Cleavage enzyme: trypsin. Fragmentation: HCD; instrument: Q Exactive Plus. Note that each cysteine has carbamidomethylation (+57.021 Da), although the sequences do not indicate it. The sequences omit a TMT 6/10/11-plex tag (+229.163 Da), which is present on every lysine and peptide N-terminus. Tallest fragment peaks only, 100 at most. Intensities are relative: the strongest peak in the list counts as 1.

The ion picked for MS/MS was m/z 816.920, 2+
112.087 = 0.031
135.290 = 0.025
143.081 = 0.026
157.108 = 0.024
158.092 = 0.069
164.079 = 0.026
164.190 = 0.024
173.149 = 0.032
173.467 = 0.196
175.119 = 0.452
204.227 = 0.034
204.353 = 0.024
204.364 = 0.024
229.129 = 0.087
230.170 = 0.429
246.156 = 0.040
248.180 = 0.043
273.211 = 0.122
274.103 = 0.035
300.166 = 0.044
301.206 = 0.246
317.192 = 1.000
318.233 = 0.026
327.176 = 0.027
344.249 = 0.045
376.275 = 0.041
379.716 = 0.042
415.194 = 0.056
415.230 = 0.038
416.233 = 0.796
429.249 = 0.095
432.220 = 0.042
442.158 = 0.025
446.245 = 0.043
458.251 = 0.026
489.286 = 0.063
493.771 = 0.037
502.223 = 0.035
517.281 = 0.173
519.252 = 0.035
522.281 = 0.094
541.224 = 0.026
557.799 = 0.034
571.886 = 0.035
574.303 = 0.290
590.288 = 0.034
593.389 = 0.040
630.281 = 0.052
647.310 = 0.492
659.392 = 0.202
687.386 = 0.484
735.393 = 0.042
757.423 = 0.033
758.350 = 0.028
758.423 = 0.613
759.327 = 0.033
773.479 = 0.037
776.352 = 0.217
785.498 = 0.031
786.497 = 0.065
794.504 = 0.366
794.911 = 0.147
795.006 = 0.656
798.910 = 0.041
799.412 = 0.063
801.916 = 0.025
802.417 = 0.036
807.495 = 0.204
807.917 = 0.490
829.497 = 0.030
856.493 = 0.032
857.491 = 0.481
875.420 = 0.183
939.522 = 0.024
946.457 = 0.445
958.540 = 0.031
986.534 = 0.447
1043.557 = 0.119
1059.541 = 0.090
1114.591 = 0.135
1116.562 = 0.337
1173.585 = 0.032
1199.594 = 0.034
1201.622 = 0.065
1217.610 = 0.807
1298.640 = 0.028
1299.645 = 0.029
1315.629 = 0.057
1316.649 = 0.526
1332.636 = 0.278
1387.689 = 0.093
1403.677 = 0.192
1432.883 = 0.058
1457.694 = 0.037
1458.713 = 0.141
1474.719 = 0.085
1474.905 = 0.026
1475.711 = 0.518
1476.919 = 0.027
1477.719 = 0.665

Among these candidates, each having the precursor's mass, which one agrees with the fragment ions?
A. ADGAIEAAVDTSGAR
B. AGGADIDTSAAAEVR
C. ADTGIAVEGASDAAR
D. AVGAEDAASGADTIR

C (ADTGIAVEGASDAAR). Matched ions (b and y): 8 for A, 4 for B, 28 for C and 4 for D.

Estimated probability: 99%
Marked peaks: 317.192 y3; 1217.610 y13; 416.233 b2; 758.423 b6; 1316.649 b12; 647.310 y7; 807.917 p-H2O++; 687.386 b5; 857.491 b7; 175.119 y1; 986.534 b8; 946.457 y10; 230.170 intact tag; 1116.562 y12; 574.303 b4; 1332.636 y14; 301.206 b1; 776.352 y8; 659.392 a5; 875.420 y9; 517.281 b3; 1458.713 b14; 1114.591 b10; 273.211 a1; 1043.557 b9; 1387.689 b13; 1059.541 y11; 229.129 y2-NH3; 158.092 y1-NH3; 1201.622 b11; 489.286 a3; 415.194 y4-NH3; 630.281 y7-NH3; 300.166 y3-NH3; 432.220 y4; 246.156 y2; 502.223 y5-NH3; 274.103 DTG internal; 519.252 y5; 1199.594 y13-H2O; 590.288 y6; 759.327 y8-NH3; 958.540 a8; 112.087 R-NH3 immonium; 829.497 a7; 1299.645 b12-H2O M+1; 1298.640 b12-H2O; 143.081 AA internal; 157.108 y1-H2O